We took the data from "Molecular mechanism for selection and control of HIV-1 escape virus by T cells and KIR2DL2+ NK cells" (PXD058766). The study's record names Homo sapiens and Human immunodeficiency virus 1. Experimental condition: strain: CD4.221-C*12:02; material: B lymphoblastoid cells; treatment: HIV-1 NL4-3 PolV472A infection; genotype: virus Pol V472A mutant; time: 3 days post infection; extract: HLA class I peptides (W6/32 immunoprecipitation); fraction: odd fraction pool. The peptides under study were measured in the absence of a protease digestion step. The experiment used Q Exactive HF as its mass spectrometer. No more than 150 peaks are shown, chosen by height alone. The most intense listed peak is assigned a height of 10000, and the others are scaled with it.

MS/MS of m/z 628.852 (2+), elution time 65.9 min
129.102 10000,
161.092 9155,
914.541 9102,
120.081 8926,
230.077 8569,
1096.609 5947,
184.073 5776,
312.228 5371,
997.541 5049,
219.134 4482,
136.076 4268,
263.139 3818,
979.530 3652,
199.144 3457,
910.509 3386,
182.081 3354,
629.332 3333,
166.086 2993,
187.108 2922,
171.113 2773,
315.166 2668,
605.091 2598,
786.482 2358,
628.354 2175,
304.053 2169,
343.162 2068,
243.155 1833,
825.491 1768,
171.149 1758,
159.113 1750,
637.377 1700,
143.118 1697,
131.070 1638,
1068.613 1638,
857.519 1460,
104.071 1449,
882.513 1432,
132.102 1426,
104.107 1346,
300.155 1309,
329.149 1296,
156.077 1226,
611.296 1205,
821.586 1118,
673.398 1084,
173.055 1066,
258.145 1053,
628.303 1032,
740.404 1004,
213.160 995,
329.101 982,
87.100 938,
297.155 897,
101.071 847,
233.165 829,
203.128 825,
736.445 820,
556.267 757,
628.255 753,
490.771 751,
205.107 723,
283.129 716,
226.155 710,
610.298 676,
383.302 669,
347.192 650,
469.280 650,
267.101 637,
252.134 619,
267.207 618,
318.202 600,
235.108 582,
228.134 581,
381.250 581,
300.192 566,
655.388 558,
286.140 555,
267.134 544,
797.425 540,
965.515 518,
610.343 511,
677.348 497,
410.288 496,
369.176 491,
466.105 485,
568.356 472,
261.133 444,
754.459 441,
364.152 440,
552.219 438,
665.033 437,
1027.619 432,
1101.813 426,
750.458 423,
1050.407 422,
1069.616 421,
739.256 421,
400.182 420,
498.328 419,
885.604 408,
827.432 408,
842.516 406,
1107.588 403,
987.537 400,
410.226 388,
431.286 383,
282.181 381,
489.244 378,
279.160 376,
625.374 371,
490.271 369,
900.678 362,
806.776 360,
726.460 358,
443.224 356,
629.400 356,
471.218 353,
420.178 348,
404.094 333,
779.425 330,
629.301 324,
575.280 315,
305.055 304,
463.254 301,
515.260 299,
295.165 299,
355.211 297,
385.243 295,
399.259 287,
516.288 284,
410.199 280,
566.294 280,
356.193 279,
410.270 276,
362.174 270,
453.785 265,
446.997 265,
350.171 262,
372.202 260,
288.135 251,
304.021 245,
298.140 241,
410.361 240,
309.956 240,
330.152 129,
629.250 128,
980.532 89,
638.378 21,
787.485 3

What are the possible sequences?
DGGLGALRGLSVAA - 99%

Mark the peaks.
161.092 = y2, 173.055 = b2, 228.134 = GGL internal, 230.077 = b3, 258.145 = GLS internal, 282.181 = LSV-H2O internal, 300.192 = LSV internal, 315.166 = a4, 343.162 = b4, 347.192 = y4, 400.182 = b5, 443.224 = a6, 471.218 = b6, 490.271 = b11-H2O 2+, 566.294 = b7-H2O, 655.388 = y7-H2O, 673.398 = y7, 740.404 = b8, 786.482 = y8, 787.485 = y8 M+1, 797.425 = b9, 857.519 = y9, 882.513 = a10, 910.509 = b10, 914.541 = y10, 979.530 = b11-H2O, 980.532 = b11-H2O M+1, 997.541 = b11, 1027.619 = y11, 1068.613 = a12, 1069.616 = a12 M+1, 1096.609 = b12

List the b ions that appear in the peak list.
b2, b3, b4, b5, b6, b8, b9, b10, b11 and b12.